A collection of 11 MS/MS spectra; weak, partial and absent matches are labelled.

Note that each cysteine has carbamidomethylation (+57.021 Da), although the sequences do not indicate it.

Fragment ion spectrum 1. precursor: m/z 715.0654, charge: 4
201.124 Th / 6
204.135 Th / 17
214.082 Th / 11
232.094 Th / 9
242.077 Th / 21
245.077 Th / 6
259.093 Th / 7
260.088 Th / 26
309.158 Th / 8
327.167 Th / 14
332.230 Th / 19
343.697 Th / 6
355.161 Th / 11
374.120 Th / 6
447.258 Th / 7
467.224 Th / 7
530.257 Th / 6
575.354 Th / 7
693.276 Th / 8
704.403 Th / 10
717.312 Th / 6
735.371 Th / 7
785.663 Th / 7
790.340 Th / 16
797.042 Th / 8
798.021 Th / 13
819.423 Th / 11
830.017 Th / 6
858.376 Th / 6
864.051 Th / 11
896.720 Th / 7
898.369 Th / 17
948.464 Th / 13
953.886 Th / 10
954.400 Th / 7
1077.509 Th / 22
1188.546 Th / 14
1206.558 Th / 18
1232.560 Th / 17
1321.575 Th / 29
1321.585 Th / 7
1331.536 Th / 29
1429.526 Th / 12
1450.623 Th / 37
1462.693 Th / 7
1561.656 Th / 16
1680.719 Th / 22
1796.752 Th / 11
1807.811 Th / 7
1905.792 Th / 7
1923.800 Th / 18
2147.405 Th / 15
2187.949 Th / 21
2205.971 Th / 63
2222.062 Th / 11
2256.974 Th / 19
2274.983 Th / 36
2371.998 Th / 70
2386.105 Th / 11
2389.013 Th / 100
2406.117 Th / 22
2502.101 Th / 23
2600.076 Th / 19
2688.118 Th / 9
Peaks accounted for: no ion series assigned
Top candidate: no confident match
Neutral mass: 2856.232 Da

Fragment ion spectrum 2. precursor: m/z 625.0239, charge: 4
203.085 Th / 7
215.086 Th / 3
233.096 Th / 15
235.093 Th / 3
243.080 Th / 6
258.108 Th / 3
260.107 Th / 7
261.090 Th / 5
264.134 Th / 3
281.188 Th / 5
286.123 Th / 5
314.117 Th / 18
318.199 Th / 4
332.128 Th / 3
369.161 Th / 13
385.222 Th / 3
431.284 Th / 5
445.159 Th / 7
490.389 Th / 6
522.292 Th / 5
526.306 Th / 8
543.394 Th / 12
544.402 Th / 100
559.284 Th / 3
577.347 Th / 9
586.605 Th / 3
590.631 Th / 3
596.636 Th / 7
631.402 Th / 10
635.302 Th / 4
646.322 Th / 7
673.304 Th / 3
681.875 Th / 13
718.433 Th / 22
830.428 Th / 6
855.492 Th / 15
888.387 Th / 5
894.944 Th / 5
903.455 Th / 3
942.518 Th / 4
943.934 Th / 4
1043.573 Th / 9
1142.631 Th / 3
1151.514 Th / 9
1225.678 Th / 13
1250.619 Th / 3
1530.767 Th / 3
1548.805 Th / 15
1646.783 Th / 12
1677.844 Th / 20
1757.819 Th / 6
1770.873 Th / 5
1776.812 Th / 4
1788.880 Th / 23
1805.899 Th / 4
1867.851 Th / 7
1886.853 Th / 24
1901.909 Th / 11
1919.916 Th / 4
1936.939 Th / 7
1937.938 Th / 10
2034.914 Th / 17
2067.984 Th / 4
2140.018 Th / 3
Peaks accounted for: y2 +HR(+6) 318.199 | y3 +I 431.284 | y5 +SI 631.402 | y6 +S 718.433 | y7 +H 855.492 | y8 +S 942.518 | y9 +T 1043.573 | y9++ 522.292 | y10 +V 1142.631 | y14 1646.783 | y16+++ +QE 635.302 | y17 +M 2034.914 | b2 +EM 261.090 | b3 +A 332.128 | y11-H3PO4 1225.678 | y12-H3PO4++ 681.875 | y14-H3PO4 1548.805 | y15-H3PO4 1677.844 | y15-H2O 1757.819 | y16-H3PO4 1805.899 | y16-NH3 1886.853 | y16-H3PO4++ 903.455 | y16-NH3++ 943.934 | y17-H3PO4 1936.939 | y18-H3PO4 2067.984 | b2-H2O 243.080 | b3-H2O 314.117 | b4-H2O 445.159 | a2 233.096 | int MA 203.085 | int QE 258.108 | int MQ 260.107 | y17-H3PO4 13C 1937.938
Top candidate: EMAMMQEGEHT(ph)VTSHSSIIHR(+6)
Reliability: near certain, 99%
Alternative assignments: nothing close
Protein match: Serine/threonine-protein kinase TAO2 (TAOK2, Q9UL54)
Neutral mass: 2496.066 Da

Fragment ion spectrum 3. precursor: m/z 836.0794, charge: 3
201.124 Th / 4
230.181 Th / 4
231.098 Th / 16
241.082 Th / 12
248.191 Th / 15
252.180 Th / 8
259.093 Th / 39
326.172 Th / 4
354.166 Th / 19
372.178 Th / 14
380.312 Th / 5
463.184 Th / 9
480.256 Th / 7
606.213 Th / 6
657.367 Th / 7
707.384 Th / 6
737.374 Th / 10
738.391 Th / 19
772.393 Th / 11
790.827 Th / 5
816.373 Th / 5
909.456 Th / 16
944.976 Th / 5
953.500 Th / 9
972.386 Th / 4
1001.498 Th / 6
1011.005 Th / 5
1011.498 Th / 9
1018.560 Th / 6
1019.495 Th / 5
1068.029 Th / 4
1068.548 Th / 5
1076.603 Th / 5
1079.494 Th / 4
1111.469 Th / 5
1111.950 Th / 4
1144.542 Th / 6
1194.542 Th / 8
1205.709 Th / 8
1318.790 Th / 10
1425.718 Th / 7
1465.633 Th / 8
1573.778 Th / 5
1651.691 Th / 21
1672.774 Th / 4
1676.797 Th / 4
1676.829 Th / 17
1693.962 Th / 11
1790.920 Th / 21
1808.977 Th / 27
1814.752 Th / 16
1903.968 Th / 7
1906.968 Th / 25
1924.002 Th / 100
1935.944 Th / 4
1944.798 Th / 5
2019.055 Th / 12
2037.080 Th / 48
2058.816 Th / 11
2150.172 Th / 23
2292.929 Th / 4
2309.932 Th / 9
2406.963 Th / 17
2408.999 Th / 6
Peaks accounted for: y2 +PK(+4) 248.191 | y3 +K(+4) 380.312 | y17++ 1011.498 | y18++ +L 1068.029 | b2 +EE 259.093 | b3 +L 372.178 | y2-H2O 230.181 | y11-H3PO4 1205.709 | y12-H3PO4 1318.790 | y16-H3PO4 1808.977 | y16-H2O++ 944.976 | y17-H3PO4 1924.002 | y18-H3PO4 2037.080 | y19-H3PO4 2150.172 | b2-H2O 241.082 | b3-H2O 354.166 | a2 231.098 | int IS 201.124
Top candidate: EELLDDNNFISDK(+4)ES(ph)GVHK(+4)PK(+4)
Reliability: likely, 65%
Alternative assignments: EELLDDNNFIS(ph)DK(+4)ESGVHK(+4)PK(+4) - long shot, 25%
The peaks do not settle the modification site.
Protein match: Zinc finger protein 644 (ZNF644, Q9H582)
Neutral mass: 2505.216 Da

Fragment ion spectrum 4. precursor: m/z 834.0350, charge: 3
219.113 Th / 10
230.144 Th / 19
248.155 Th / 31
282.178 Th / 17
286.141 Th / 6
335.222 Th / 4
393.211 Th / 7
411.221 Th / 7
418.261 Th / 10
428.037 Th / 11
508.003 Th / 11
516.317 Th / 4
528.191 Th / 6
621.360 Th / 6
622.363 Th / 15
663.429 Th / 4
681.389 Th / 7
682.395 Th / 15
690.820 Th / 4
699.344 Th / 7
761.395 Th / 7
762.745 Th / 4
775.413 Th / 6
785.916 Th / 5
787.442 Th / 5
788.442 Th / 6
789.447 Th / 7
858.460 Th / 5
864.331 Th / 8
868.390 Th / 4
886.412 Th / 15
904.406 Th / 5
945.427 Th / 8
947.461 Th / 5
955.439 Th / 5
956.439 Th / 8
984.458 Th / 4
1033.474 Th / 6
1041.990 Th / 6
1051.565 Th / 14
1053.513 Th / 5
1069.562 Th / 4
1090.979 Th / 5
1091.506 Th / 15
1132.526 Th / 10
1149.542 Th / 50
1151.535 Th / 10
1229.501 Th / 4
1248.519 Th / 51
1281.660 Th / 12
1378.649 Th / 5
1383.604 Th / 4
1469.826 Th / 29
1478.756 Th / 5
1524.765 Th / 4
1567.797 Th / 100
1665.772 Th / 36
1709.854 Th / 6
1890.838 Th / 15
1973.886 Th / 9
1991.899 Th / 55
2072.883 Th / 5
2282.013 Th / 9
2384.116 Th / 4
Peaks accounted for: y3 +PSK(+4) 335.222 | y6 +PR(+6)S(ph) 761.395 | y7 +W 947.461 | y9 +GS 1091.506 | y12 +TGE 1378.649 | y16++ 904.406 | y18++ +EE 1033.474 | y19++ +D 1090.979 | y20 +T 2282.013 | b2 +AF 219.113 | y6-H3PO4 663.429 | y16-H3PO4 1709.854 | y18-H3PO4++ 984.458 | y19-H3PO4++ 1041.990
Top candidate: AFTDEETEAQTGEGSWPR(+6)S(ph)PSK(+4)
Reliability: very likely, 85%
Alternative assignments: nothing close
Protein match: Dystrophia myotonica WD repeat-containing protein (DMWD, Q09019)
Neutral mass: 2499.083 Da

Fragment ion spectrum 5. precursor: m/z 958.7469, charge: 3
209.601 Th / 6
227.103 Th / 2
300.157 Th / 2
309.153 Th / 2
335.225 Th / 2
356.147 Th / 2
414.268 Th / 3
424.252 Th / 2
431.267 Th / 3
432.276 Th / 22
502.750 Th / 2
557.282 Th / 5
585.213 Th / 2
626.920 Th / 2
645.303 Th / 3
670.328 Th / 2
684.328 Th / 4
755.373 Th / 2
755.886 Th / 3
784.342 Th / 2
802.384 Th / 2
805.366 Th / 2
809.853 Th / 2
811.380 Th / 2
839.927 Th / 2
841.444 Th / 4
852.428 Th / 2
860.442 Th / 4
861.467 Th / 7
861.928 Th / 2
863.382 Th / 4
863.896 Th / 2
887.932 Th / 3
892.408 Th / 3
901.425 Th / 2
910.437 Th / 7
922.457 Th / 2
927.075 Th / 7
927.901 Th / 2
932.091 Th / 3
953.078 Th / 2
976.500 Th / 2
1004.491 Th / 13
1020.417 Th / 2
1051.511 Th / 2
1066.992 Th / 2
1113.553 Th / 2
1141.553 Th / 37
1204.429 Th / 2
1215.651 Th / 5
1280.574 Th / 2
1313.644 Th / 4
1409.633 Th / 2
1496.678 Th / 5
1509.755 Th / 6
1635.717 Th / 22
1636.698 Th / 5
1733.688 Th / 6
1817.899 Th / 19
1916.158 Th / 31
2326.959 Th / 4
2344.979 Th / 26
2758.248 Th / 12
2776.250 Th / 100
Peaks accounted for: y3 +PSK(+4) 335.225 | y4 +P 432.276 | y17 1733.688 | b5 645.303 | b8 +PVY 1004.491 | b8++ 502.750 | b9 +H 1141.553 | b11++ +PE 684.328 | b12 +E 1496.678 | b15++ +GGD 863.382 | b16++ +E 927.901 | y4-H2O 414.268 | y10-H3PO4 922.457 | y11-H3PO4 1051.511 | y14-H3PO4 1280.574 | y15-H3PO4 1409.633 | y17-H3PO4 1635.717 | b22-H3PO4 2344.979 | a8 976.500 | a9 1113.553 | precursor-NH3+++ 953.078 | int PEE 356.147 | int PEEGGD 585.213
Top candidate: TEDR(+6)HPVYHPEEGGDEGGSGYS(ph)PPSK(+4)
Reliability: likely, 75%
Alternative assignments: TEDR(+6)HPVYHPEEGGDEGGS(ph)GYSPPSK(+4) - long shot, 10%
The peaks do not settle the modification site.
Protein match: Centrosomal protein of 152 kDa (CEP152, O94986)
Neutral mass: 2873.219 Da

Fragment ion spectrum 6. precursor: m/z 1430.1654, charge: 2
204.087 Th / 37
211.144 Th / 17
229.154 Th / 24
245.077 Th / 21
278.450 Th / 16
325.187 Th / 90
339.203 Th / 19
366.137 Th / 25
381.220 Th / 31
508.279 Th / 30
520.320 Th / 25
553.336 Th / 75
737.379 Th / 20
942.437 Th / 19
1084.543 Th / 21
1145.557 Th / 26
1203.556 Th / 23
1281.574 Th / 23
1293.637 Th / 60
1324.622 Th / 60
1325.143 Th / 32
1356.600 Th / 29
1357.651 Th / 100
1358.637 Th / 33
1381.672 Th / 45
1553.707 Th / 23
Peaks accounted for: y3 +AER(+6) 381.220 | y9 1145.557 | y11 +PD 1357.651 | b2 +LP 211.144 | b7 737.379 | y11-CH4SO 1293.637 | y13-NH3 1553.707 | y25-H3PO4++ 1324.622 | int PLN 325.187
Top candidate: LPPLNSDIGGSS(ph)ANVPDLM(ox)DEFIAER(+6)
Reliability: long shot, 30%
Alternative assignments: LPPLNSDIGGS(ph)SANVPDLM(ox)DEFIAER(+6) - long shot, 25%
The peaks do not settle the modification site.
Neutral mass: 2858.316 Da

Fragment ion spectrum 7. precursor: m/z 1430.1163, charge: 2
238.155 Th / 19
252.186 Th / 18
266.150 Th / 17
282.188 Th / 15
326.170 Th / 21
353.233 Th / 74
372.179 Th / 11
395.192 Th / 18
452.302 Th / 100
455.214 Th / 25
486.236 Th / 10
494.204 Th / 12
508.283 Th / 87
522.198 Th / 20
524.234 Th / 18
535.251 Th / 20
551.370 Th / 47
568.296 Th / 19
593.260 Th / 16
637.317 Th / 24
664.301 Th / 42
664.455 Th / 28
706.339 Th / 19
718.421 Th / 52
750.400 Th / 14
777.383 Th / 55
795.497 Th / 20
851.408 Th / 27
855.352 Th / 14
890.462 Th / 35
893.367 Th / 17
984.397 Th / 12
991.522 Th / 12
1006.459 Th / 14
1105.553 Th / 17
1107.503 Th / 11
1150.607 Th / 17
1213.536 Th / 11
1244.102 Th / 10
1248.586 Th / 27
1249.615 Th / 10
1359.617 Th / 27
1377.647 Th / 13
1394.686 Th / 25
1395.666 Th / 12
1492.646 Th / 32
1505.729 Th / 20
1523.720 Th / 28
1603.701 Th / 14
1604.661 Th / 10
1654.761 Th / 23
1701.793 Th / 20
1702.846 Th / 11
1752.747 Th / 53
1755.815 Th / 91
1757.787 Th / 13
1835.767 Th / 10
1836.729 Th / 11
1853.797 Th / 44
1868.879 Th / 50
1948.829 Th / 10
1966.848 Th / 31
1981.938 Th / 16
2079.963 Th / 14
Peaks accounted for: y2 +TK(+4) 252.186 | y3 +T 353.233 | y4 +V 452.302 | y5 +V 551.370 | y6 +L 664.455 | y7 +M 795.497 | y11 1248.586 | y12 +E 1377.647 | y13 +D 1492.646 | y15 +ME 1752.747 | y16 +T 1853.797 | y17 +L 1966.848 | y18 +L 2079.963 | b5 522.198 | b8 +EEL 893.367 | b9 +L 1006.459 | b10 +T 1107.503 | y11-H3PO4 1150.607 | y12-H2O 1359.617 | y13-H3PO4 1394.686 | y14-H3PO4 1523.720 | y14-H2O 1603.701 | y14-NH3 1604.661 | y15-H3PO4 1654.761 | y16-H3PO4 1755.815 | y16-H2O 1835.767 | y17-H3PO4 1868.879 | y17-H2O 1948.829 | a5 494.204 | int PVE 326.170 | int EEL 372.179 | int PVEE 455.214 | int PVEEL 568.296
Top candidate: ASS(ph)PVEELLTMEDEGNS(ph)DMLVVTTK(+4)
Reliability: likely, 75%
Alternative assignments: AS(ph)SPVEELLTMEDEGNS(ph)DMLVVTTK(+4) - long shot, 20%
The peaks do not settle the modification site.
Protein match: Tax1-binding protein 1 (TAX1BP1, Q86VP1)
Neutral mass: 2858.218 Da

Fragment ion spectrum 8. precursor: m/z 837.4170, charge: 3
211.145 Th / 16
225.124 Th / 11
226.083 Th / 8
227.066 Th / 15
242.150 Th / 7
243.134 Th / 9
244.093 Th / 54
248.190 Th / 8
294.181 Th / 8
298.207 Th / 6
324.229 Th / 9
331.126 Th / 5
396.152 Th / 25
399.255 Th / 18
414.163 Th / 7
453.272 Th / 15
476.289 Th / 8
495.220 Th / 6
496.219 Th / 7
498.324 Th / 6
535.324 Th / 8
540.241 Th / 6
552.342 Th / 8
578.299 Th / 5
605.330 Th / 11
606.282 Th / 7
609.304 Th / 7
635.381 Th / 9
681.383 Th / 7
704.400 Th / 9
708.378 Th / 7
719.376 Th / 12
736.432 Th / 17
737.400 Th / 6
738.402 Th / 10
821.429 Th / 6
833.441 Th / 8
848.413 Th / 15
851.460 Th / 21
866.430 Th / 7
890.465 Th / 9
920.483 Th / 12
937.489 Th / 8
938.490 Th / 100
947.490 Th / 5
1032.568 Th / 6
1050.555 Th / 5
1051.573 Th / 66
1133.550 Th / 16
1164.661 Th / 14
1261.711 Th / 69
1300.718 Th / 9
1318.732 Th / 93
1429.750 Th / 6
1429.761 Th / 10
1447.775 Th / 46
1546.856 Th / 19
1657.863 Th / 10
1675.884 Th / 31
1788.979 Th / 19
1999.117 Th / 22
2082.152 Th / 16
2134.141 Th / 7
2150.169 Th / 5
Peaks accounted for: y2 +FK(+4) 298.207 | y3 +T 399.255 | y4 +V 498.324 | y5 +H 635.381 | y6 +T 736.432 | y7 +D 851.460 | y8 +S 938.490 | y9 +L 1051.573 | y10 +L 1164.661 | y11 +P 1261.711 | y12 +G 1318.732 | y13 +E 1447.775 | y14 +V 1546.856 | y15 +E 1675.884 | y16 +I 1788.979 | y18 +PI 1999.117 | b2 +DQ 244.093 | b3 +S 331.126 | y7-H2O 833.441 | y8-H2O 920.483 | y12-H2O 1300.718 | y13-H2O 1429.761 | y15-H2O 1657.863 | y19-H3PO4 2082.152 | b2-H2O 226.083 | b2-NH3 227.066 | b4-H3PO4 414.163 | b8-H3PO4 866.430 | int PI 211.145 | int IE-H2O 225.124 | int IE 243.134 | int PII 324.229 | int PIIE 453.272 | int PIIEV 552.342 | int PIIEVE 681.383
Top candidate: DQST(ph)PIIEVEGPLLSDTHVTFK(+4)
Reliability: very likely, 95%
Alternative assignments: nothing close
Protein match: Nuclear receptor subfamily 2 group C member 2 (NR2C2, P49116)
Neutral mass: 2509.229 Da

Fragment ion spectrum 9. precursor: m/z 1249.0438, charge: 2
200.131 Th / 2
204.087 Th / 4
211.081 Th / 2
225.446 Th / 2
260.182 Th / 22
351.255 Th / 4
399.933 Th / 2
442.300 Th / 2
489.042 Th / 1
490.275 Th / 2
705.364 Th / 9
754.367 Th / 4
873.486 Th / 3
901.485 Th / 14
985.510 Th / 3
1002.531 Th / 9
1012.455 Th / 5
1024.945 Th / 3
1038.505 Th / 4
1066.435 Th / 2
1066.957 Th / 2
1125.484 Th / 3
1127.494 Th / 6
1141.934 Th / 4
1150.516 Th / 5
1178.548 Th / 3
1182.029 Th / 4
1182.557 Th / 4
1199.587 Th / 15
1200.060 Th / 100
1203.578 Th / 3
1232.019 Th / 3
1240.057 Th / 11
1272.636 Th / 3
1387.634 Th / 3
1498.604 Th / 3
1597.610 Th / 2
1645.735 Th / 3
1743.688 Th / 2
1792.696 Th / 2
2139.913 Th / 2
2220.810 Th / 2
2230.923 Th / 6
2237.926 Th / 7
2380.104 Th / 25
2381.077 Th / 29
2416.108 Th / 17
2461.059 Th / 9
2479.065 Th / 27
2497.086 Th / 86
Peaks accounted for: y3 +TVK(+4) 351.255 | y6 +CNE 754.367 | y8 +EE 1012.455 | y9 +D 1127.494 | y15 1792.696 | y19 2237.926 | b2 +R(+6)P 260.182 | b4 +TE 490.275 | b6 +TN 705.364 | b8 +PV 901.485 | b9 +T 1002.531 | b15 1743.688 | y13-H3PO4 1498.604 | y19-H3PO4 2139.913 | b9-NH3 985.510 | b12-H3PO4 1272.636 | b13-H3PO4 1387.634 | b15-H3PO4 1645.735 | b18-H3PO4++ 1024.945 | a8 873.486 | precursor-H3PO4++ 1200.060 | precursor-H2O++ 1240.057 | precursor 2497.086
Top candidate: R(+6)PTETNPVTS(ph)NSDEECNETVK(+4)
Reliability: toss-up, 50%
Alternative assignments: R(+6)PTETNPVTSNS(ph)DEECNETVK(+4) - long shot, 35%
The peaks do not settle the modification site.
Protein match: Transcriptional regulator ATRX (ATRX, P46100)
Neutral mass: 2496.073 Da

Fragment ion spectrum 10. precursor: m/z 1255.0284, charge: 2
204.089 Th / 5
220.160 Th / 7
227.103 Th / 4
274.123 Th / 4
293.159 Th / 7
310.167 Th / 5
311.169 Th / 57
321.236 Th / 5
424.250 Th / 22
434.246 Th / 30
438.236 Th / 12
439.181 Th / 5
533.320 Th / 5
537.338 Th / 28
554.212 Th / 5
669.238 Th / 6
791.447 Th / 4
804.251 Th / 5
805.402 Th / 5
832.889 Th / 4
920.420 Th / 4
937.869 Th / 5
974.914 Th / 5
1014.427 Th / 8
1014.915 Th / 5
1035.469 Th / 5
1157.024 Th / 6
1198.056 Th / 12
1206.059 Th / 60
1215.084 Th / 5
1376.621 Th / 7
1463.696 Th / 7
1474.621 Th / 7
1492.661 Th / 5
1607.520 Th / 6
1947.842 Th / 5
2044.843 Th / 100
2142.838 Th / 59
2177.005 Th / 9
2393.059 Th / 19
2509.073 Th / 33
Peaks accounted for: y2 +CK(+4) 311.169 | y3 +I 424.250 | y4 +L 537.338 | y11 1474.621 | y17 2142.838 | b7 805.402 | b8 +D 920.420 | b9 +D 1035.469 | y2-H2O 293.159 | y11-H3PO4 1376.621 | y17-H3PO4 2044.843 | y18-H3PO4 2177.005 | b16-H3PO4++ 937.869 | precursor-H3PO4++ 1206.059 | int SK(+4) 220.160 | int PE 227.103 | int IC 274.123 | int PPED 439.181 | int PPEDD 554.212 | int PPEDDD 669.238
Top candidate: FSK(+4)PPEDDDANS(ph)Y(ph)ENVLICK(+4)
Reliability: very likely, 90%
Alternative assignments: nothing close
Protein match: Linker for activation of T-cells family member 2 (LAT2, Q9GZY6)
Neutral mass: 2508.042 Da

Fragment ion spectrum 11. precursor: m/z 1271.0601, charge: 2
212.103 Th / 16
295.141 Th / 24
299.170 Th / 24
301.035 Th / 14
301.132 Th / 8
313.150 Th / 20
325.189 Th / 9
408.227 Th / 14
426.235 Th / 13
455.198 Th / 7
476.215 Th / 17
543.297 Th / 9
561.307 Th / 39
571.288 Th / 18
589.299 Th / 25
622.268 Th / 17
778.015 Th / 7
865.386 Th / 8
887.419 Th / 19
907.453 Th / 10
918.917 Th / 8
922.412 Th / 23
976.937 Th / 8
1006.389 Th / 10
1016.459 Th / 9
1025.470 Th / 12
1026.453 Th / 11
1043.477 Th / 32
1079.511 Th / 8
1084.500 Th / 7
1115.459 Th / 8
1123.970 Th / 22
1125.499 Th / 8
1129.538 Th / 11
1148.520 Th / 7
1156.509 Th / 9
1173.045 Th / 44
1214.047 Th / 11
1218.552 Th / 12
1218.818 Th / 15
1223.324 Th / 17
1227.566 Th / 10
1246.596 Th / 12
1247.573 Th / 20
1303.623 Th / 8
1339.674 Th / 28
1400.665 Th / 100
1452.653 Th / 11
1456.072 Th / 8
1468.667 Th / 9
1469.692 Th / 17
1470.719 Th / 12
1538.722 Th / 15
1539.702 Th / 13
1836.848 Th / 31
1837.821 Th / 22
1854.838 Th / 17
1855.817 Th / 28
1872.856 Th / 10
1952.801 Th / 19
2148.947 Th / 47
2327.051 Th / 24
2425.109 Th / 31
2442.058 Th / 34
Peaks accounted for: y5 622.268 | y8 +GSV 865.386 | y9 +G 922.412 | y13 1246.596 | y14 +G 1303.623 | y15 +P 1400.665 | y20 1952.801 | b3 +LPN 325.189 | b4 +T 426.235 | b5 +Y 589.299 | b8 +PNS 887.419 | y16-H3PO4 1469.692 | y20-H3PO4 1854.838 | b4-H2O 408.227 | b5-H2O 571.288 | b10-H3PO4 1043.477 | a5 561.307 | int GPG 212.103 | int PNT-H2O 295.141 | int PNT 313.150 | int PNTY 476.215
Top candidate: LPNTYPNSSS(ph)PGPGGLGGSVHYATM
Reliability: likely, 80%
Alternative assignments: LPNTYPNSS(ph)SPGPGGLGGSVHYATM - long shot, 5%
The peaks do not settle the modification site.
Protein match: Dedicator of cytokinesis protein 7 (DOCK7, Q96N67)
Neutral mass: 2540.106 Da

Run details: Source species: Homo sapiens. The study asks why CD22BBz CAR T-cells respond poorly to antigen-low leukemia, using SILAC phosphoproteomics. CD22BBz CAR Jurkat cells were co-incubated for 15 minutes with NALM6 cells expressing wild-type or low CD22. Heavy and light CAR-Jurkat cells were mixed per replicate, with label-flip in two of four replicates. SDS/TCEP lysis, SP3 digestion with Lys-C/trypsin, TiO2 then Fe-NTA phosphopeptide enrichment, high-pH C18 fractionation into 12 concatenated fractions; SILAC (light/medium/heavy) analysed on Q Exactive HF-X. The proteins underwent trypsin digestion. MS used: Q Exactive HF-X. These are deconvoluted peaks, so an ion of higher charge, the precursor included, can appear at its 1+ m/z.